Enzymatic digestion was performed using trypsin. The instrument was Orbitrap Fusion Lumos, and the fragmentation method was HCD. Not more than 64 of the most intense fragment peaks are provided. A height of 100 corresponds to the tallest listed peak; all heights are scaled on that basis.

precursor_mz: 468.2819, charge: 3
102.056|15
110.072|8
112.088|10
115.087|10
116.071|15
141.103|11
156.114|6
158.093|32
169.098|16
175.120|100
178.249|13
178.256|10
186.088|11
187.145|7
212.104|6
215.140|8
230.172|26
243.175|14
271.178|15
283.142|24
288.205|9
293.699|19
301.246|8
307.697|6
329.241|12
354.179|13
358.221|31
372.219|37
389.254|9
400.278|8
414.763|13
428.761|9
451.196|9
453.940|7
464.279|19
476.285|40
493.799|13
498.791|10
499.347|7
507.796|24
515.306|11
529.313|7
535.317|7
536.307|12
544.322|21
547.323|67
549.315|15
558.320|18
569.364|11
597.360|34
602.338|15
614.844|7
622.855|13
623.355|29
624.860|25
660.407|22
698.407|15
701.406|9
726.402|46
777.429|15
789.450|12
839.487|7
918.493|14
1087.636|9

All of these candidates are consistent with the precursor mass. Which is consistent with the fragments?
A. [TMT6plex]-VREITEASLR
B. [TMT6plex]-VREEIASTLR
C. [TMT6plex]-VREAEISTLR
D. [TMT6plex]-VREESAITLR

Answer: B, [TMT6plex]-VREEIASTLR. Counting the matched b and y ions gives 9 for A, 16 for B, 12 for C and 12 for D.

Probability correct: 0.99
Identified fragments: 175.120 = y1+, 288.205 = y2+, 389.254 = y3+, 476.285 = y4+, 547.323 = y5+, 660.407 = y6+, 789.450 = y7+, 918.493 = y8+, 329.241 = b1+, 243.175 = b2++, 307.697 = b3++, 372.219 = b4++, 428.761 = b5++, 464.279 = b6++, 507.796 = b7++, 558.320 = b8++, 158.093 = y1-NH3+, 271.178 = y2-NH3+, 529.313 = y5-H2O+, 597.360 = b3-NH3+, 726.402 = b4-NH3+, 839.487 = b5-NH3+, 498.791 = b7-H2O++, 549.315 = b8-H2O++, 301.246 = a1+, 187.145 = TL-CO internal, 215.140 = TL internal, 102.056 = imm E, 112.088 = imm R-NH3, 230.172 = intact tag